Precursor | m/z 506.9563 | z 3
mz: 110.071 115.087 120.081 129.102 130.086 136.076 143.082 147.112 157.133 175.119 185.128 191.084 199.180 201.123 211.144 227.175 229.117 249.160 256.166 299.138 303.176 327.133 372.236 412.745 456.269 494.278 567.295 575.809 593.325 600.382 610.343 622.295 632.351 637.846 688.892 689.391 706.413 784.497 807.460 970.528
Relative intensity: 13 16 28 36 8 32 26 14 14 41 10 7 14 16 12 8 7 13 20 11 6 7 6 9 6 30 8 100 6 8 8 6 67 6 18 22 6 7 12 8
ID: AALLYYTIHRAAR
Confidence in the match: confident
Could also be: none
Modified residues: none
Calculated monoisotopic mass: 1517.8467 Da
Precursor mass error: +0.3 ppm
Cleavages seen: 6 of 12
Identified fragments: y_1 +R (175.119); y_7++ (412.745); y_8++ +Y (494.278); y_9++ +Y (575.809); y_10++ +L (632.351); y_11++ +L (688.892); b_2 +AA (143.082); b_3 +L (256.166); y_4-NH3 (456.269); y_5-NH3 (593.325); y_6-NH3 (706.413); y_7-NH3 (807.460); y_8-NH3 (970.528); y_9-NH3++ (567.295); a_2 (115.087); internal AL-CO (157.133); internal AL (185.128); internal LL-CO (199.180); internal LL (227.175); internal YY-CO (299.138); internal YY (327.133); immonium H (110.071); immonium Y (136.076); y_11++ iso1 (689.391)

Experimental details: Sample details: run type: standard. Fragmentation mode: HCD. These are synthetic peptides, not a digest.